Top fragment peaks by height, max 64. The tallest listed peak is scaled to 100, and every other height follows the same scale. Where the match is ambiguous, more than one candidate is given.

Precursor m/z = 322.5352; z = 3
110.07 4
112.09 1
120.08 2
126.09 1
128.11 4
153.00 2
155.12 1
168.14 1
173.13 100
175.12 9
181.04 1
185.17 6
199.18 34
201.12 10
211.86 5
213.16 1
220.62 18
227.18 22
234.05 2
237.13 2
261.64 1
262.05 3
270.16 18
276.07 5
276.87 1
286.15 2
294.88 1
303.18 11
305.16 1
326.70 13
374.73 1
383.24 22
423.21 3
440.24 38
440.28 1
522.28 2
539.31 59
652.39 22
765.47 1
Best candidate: SILIVHQR (50%); else SLLLVHQR (50%)
These differ only by I and L, which have the same mass.
Measured neutral mass: 964.584 Da
Peak labels for the first candidate:
- immonium H, 110.07
- immonium R-NH3, 112.09
- a2, 173.13
- y1, 175.12
- int(IV-CO), 185.17
- int(IL-CO), 199.18
- b2, 201.12
- int(IV), 213.16
- y3^2+, 220.62
- int(IL), 227.18
- int(VH), 237.13
- y4-NH3^2+, 261.64
- y4^2+, 270.16
- y2-NH3, 286.15
- y2, 303.18
- y5^2+, 326.70
- y6-NH3^2+, 374.73
- y6^2+, 383.24
- y3-NH3, 423.21
- y3, 440.24
- y4-NH3, 522.28
- y4, 539.31
- y5, 652.39
- y6, 765.47

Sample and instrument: Taxon: Homo sapiens. Conditions of this sample: strain: U2OS; material: cells; method: Q Exactive HF; fraction: F6. Proteins were digested with trypsin. Fragmentation mode: HCD.